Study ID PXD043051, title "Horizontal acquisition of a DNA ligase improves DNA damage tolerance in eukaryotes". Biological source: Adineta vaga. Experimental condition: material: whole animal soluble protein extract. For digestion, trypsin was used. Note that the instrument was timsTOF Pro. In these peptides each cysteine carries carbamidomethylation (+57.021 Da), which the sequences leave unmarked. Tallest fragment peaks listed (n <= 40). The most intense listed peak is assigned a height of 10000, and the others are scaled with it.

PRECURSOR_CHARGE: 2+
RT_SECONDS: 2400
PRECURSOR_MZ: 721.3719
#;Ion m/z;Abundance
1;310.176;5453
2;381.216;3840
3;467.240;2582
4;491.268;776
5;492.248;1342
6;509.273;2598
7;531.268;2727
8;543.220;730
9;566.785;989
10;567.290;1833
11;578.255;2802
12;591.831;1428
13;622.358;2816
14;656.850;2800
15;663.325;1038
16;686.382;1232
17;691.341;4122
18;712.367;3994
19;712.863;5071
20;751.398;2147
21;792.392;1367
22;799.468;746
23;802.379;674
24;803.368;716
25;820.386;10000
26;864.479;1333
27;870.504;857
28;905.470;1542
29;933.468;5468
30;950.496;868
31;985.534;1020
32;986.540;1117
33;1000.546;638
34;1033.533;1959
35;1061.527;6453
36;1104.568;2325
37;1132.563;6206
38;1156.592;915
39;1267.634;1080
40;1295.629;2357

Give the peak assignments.
y(2) +YK 310.18
y(3) +A 381.22
y(4) +Q 509.27
y(5) +L 622.36
y(6) +E 751.40
y(7) +I 864.48
y(9) +YE 1156.59
y(10)++ +R 656.85
b(4) 578.26
b(5) +I 691.34
b(6) +E 820.39
b(7) +L 933.47
b(7)++ 467.24
b(8) +Q 1061.53
b(8)++ 531.27
b(9) +A 1132.56
b(9)++ 566.79
b(10) +Y 1295.63
y(4)-NH3 492.25
b(6)-H2O 802.38
a(6) 792.39
a(7) 905.47
a(8) 1033.53
a(9) 1104.57
a(10) 1267.63
p-H2O++ 712.37
p-NH3++ 712.86

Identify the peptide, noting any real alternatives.
ERYEIELQAYK
Probability correct: 0.99

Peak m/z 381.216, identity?
m/z 381.216 is y(3): the last 3 residues (AYK), charge 1+.

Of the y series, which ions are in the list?
y2, y3, y4, y5, y6, y7, y9 and y10.